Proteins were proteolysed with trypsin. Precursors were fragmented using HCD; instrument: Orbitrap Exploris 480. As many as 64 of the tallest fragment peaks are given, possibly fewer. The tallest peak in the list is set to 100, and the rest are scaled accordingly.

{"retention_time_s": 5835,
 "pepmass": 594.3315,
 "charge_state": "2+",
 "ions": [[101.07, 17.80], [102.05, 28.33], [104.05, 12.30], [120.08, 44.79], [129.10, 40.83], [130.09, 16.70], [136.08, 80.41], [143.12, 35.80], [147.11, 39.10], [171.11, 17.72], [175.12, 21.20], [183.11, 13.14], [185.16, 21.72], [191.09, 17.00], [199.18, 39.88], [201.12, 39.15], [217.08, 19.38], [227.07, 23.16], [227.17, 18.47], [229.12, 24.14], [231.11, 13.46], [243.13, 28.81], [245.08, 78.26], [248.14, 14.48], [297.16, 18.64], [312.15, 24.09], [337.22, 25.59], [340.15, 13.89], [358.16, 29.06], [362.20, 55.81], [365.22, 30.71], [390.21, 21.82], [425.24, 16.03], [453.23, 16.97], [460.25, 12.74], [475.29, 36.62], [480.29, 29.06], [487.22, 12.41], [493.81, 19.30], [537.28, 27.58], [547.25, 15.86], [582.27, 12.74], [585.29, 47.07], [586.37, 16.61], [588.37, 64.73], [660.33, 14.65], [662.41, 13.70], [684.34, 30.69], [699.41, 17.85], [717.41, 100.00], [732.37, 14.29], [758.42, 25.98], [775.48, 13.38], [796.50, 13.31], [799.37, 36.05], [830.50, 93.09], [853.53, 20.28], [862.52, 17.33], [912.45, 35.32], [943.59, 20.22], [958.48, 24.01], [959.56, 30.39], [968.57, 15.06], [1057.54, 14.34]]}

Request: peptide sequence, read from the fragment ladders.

At charge 2+, a precursor m/z of 594.3315 gives a neutral mass of 1186.648 Da.

Starting from water plus a proton (19.018), the y series reads from the C-terminus:
y1 147.11: +128.09 = K
y3 362.20: +215.09 = a gap that may be N + T, or Q + S (this step gives no order)
y4 475.29: +113.09 = L/I
y5 588.37: +113.08 = L/I
y6 717.41: +129.04 = E
y7 830.50: +113.09 = L/I
y8 943.59: +113.09 = L/I
Intact peptide (MH+) less the final y ion: 244.07 = a gap that may be D + E (this step gives no order)

Beginning at a proton (1.007), read the b ions from the N-terminus:
b2 245.08: +244.07 = a gap that may be D + E, or M(+15.99) + P (this step gives no order)
b3 358.16: +113.08 = L/I

Sequence with mass gaps: {244.07}LLELL{215.09}K. L is written for L/I.

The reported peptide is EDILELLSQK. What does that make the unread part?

ED weighs 244.070, for the gap of 244.07.
SQ weighs 215.091, for the gap of 215.09.
Total: 1186.645 Da calculated, 1186.648 Da from the precursor.

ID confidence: very strong
Fragment annotation:
y(1)+: 147.11
y(3)+: 362.20
y(4)+: 475.29
y(5)+: 588.37
y(6)+: 717.41
y(7)+: 830.50
y(8)+: 943.59
b(2)+: 245.08
b(3)+: 358.16
y(1)-H2O+: 129.10
y(1)-NH3+: 130.09
y(6)-H2O+: 699.41
b(2)-H2O+: 227.07
b(3)-H2O+: 340.15
b(4)-H2O+: 453.23
b(5)-H2O+: 582.27
a(1)+: 102.05
a(2)+: 217.08
immonium Q: 101.07
Likely interfering peptide: QFLDFFGTGR, 2+, precursor 594.29. Ions: y(1)+ 175.12, y(4)+ 390.21, y(5)+ 537.28, y(6)+ 684.34, y(7)+ 799.37, y(8)+ 912.45